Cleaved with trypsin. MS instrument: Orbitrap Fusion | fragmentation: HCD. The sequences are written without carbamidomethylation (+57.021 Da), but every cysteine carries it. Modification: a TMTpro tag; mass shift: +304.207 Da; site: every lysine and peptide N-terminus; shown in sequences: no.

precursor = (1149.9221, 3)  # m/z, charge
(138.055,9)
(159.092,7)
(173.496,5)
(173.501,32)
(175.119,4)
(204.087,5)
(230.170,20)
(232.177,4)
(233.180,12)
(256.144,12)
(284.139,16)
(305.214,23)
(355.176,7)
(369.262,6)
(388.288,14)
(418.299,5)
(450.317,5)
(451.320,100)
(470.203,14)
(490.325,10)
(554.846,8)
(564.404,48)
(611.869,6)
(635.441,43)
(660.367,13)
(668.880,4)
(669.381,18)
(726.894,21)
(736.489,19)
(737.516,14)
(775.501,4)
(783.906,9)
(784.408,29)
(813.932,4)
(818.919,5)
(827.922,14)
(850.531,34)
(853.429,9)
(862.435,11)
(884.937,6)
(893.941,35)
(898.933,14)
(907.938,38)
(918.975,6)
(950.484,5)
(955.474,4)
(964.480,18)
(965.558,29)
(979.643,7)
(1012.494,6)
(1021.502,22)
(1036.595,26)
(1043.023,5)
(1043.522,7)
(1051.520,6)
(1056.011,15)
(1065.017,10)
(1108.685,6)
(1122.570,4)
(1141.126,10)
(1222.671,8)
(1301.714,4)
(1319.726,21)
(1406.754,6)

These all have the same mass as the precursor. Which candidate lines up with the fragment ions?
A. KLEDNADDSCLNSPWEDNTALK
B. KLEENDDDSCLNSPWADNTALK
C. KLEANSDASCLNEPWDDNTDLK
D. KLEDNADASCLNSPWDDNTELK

Option: B; peptide: KLEENDDDSCLNSPWADNTALK.

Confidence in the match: 99%
Annotated peaks: 159.09 = imm(W), 256.14 = internal PW-CO, 284.14 = internal PW, 305.21 = cleaved tag, 355.18 = internal PWA, 369.26 = b1 2+, 451.32 = y1, 470.20 = internal PWAD, 490.33 = b3 2+, 554.85 = b4 2+, 564.40 = y2, 611.87 = b5 2+, 635.44 = y3, 660.37 = y9 2+, 669.38 = b6 2+, 726.89 = b7 2+, 736.49 = y4, 737.52 = b1, 784.41 = b8 2+, 818.92 = b9-H2O 2+, 827.92 = b9 2+, 850.53 = y5, 898.93 = b10-H2O 2+, 907.94 = b10 2+, 955.47 = b11-H2O 2+, 964.48 = b11 2+, 965.56 = y6, 979.64 = b3, 1012.49 = b12-H2O 2+, 1021.50 = b12 2+, 1036.60 = y7, 1056.01 = y16 2+, 1065.02 = b13 2+, 1108.69 = b4, 1222.67 = y8, 1301.71 = y9-H2O, 1319.73 = y9, 1406.75 = y10